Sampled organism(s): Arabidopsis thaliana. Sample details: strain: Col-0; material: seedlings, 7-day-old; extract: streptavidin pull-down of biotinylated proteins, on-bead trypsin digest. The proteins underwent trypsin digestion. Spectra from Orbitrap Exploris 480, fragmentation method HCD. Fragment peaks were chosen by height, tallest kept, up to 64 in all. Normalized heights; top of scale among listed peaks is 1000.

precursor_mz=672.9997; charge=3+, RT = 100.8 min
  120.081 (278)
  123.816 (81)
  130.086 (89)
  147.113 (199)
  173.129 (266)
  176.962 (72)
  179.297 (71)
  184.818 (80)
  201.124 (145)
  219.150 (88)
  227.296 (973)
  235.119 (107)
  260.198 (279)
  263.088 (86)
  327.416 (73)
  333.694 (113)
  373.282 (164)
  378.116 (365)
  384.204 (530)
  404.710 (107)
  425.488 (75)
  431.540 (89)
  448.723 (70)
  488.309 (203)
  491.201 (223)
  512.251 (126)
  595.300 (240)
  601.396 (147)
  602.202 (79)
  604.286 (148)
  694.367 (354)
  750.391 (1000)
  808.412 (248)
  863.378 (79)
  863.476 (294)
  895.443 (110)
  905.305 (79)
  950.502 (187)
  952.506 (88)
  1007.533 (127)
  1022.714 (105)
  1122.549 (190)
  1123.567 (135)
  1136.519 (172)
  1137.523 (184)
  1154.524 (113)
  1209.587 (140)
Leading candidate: VFHPNVNSN[Deamidated]GSIC[Methylthio]LDILK - 0.99
Mods: deamidation on N9 and methylthio (MMTS) blocking on C13
Molecular formula: C88H141N23O27S2
Precursor error: -1.8 ppm
Share of listed intensity explained: 74%
Bonds covered: 14 of 17
Protein: Ubiquitin-conjugating enzyme E2 28 (UBC28, Q94F47)
Taxon: Arabidopsis thaliana
Labelled peaks:
120.081,imm(F)
130.086,y1-NH3
147.113,y1
173.129,int. SI-CO
201.124,int. SI
219.150,a2
235.119,int. HP
260.198,y2
263.088,int. IC[Methylthio]
373.282,y3
378.116,int. C[Methylthio]LD
384.204,b3
404.710,b7²⁺
488.309,y4
491.201,int. IC[Methylthio]LD
512.251,int. PNVNS
595.300,b5
601.396,y5
694.367,b6
750.391,y6
808.412,b7
863.476,y7
895.443,b8
950.502,y8
1007.533,y9
1122.549,y10
1136.519,b11-H2O
1137.523,b11-H2O+i
1154.524,b11
1209.587,y11